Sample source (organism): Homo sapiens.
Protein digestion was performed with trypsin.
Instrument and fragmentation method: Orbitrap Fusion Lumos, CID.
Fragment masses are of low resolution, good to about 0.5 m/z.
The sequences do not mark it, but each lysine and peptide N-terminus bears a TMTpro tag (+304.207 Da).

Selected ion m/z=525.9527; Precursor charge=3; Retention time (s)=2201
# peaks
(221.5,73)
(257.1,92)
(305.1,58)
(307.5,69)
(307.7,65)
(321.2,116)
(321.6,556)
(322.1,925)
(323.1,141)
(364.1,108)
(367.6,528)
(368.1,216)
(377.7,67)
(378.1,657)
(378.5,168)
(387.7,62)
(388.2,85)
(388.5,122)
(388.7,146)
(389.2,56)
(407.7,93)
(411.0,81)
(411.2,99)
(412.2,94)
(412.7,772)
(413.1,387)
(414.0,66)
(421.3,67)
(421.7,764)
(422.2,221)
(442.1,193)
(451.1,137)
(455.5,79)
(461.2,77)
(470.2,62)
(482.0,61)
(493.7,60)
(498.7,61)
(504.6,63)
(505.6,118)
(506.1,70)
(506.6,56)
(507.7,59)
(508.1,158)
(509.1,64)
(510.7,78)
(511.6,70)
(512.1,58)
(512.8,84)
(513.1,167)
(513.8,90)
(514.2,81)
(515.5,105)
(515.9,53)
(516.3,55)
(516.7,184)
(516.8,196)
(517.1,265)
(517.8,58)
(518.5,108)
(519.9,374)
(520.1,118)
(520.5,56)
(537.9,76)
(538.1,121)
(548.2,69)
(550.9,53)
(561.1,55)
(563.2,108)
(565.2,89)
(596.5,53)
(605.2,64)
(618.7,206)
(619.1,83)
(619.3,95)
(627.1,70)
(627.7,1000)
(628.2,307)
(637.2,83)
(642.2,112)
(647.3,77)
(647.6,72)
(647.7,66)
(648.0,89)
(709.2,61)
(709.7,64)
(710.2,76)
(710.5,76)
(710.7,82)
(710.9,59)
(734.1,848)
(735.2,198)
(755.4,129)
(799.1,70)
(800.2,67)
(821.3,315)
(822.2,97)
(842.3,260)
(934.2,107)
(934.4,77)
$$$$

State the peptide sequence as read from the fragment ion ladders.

Given a precursor m/z of 525.9527 and a charge of 3+, the neutral mass equals 1574.836 Da.

Stepping through the y ions from the C-terminus, beginning from water plus a proton (19.018):
y2 322.1: +303.1 = a gap, perhaps F + R, or M(+15.99) + R
y4 538.1: +216.0 = a gap, perhaps C + L/I, or D + T, or E + S
y5 637.2: +99.1 = V
y6 734.1: +96.9 = P
y7 821.3: +87.2 = S
y8 934.4: +113.1 = L/I
Remaining mass between the last y ion and MH+: 641.4 = an unread stretch

Take a proton (1.007) as the start and read the b series from the N-terminus:
b1 442.1: +441.1 = H with the terminal +304.21
b2 513.1: +71.0 = A
b3 642.2: +129.1 = E
b4 755.4: +113.2 = L/I
b5 842.3: +86.9 = S

Putting the steps together: HAELSPV[216.0 Da][303.1 Da]. This is not a full sequence. L = Leu or Ile.

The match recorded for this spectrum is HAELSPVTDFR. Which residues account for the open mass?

Gap 216.0 -> TD (216.075)
Gap 303.1 -> FR (303.170)
Its calculated mass is 1574.838 Da, and the precursor gives 1574.836.

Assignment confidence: confident, 99%
Interpreted peaks: 257.1 b2²⁺, 321.6 b3²⁺, 322.1 y2, 367.6 y6²⁺, 378.1 b4²⁺, 411.2 y7²⁺, 412.7 b5-H2O²⁺, 421.7 b5²⁺, 442.1 b1, 470.2 b6²⁺, 513.1 b2, 538.1 y4, 618.7 b9-H2O²⁺, 627.7 b9²⁺, 637.2 y5, 642.2 b3, 734.1 y6, 735.2 y6 M+1, 755.4 b4, 821.3 y7, 822.2 y7 M+1, 842.3 b5, 934.4 y8